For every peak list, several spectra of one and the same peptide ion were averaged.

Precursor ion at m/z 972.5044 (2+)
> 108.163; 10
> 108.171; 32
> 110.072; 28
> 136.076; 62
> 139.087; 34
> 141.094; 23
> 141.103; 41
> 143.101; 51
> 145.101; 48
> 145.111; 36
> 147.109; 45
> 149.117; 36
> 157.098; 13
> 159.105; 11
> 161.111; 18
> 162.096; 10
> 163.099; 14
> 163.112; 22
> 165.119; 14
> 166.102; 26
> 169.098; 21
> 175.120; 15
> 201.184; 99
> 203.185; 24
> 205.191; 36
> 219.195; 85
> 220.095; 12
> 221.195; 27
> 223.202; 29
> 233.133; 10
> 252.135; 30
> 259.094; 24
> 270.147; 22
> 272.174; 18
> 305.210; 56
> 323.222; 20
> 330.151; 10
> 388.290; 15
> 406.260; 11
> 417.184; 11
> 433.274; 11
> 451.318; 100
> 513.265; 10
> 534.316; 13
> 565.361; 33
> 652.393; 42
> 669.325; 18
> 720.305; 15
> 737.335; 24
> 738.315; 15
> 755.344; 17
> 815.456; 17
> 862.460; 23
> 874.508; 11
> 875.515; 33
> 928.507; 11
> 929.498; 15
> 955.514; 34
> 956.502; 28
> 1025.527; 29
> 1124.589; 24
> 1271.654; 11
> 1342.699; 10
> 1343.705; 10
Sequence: [+304.2054]-TQQEAYVFAPATLSN, probability 90%
Species: Escherichia coli
Order not shown by the fragments: Q3-A5, P10-L13, S14-N15
Fragment matches:
> 108.163; 10 "unknown"
> 108.171; 32 "unknown"
> 110.072; 28 "unknown"
> 136.076; 62 "Y immonium"
> 139.087; 34 "unknown"
> 141.094; 23 "unknown"
> 141.103; 41 "unknown"
> 143.101; 51 "unknown"
> 145.101; 48 "unknown"
> 145.111; 36 "unknown"
> 147.109; 45 "unknown"
> 149.117; 36 "unknown"
> 157.098; 13 "unknown"
> 159.105; 11 "unknown"
> 161.111; 18 "unknown"
> 162.096; 10 "unknown"
> 163.099; 14 "unknown"
> 163.112; 22 "unknown"
> 165.119; 14 "unknown"
> 166.102; 26 "unknown"
> 169.098; 21 "unknown"
> 175.120; 15 "unknown"
> 201.184; 99 "unknown"
> 203.185; 24 "unknown"
> 205.191; 36 "unknown"
> 219.195; 85 "unknown"
> 220.095; 12 "y2"
> 221.195; 27 "unknown"
> 223.202; 29 "unknown"
> 233.133; 10 "unknown"
> 252.135; 30 "unknown"
> 259.094; 24 "unknown"
> 270.147; 22 "unknown"
> 272.174; 18 "unknown"
> 305.210; 56 "tag ion"
> 323.222; 20 "unknown"
> 330.151; 10 "unknown"
> 388.290; 15 "unknown"
> 406.260; 11 "b1"
> 417.184; 11 "unknown"
> 433.274; 11 "unknown"
> 451.318; 100 "unknown"
> 513.265; 10 "unknown"
> 534.316; 13 "b2"
> 565.361; 33 "unknown"
> 652.393; 42 "unknown"
> 669.325; 18 "unknown"
> 720.305; 15 "unknown"
> 737.335; 24 "unknown"
> 738.315; 15 "unknown"
> 755.344; 17 "unknown"
> 815.456; 17 "unknown"
> 862.460; 23 "b5"
> 874.508; 11 "unknown"
> 875.515; 33 "unknown"
> 928.507; 11 "unknown"
> 929.498; 15 "unknown"
> 955.514; 34 "unknown"
> 956.502; 28 "unknown"
> 1025.527; 29 "b6"
> 1124.589; 24 "b7"
> 1271.654; 11 "b8"
> 1342.699; 10 "b9"
> 1343.705; 10 "b9 isotope"

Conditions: The sample comes from Escherichia coli. The spectra were recorded with HCD fragmentation.